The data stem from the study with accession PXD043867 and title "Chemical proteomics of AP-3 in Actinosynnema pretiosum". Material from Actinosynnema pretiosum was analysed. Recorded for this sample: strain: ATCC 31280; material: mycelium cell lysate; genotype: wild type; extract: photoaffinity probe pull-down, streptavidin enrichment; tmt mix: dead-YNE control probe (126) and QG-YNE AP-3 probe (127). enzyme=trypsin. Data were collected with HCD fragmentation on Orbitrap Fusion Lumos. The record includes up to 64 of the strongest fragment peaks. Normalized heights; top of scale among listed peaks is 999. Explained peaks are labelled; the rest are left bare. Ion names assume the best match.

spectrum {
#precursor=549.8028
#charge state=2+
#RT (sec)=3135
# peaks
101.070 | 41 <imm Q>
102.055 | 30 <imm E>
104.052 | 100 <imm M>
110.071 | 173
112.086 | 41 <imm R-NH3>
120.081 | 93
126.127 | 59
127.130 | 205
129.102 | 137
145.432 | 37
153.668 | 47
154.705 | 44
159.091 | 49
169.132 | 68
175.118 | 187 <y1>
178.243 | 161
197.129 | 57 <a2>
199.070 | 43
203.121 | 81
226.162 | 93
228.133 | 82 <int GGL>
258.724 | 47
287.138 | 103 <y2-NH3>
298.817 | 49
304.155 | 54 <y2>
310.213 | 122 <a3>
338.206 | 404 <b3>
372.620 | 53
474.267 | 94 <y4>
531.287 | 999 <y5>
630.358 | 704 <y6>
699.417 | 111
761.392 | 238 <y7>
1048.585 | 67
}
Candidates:
1. [Gln->pyro-Glu]-QLLMVGGLER 99%
Molecular formula: C48H83N13O14S; Stretches of unproven order: Q1-L3, G7-L8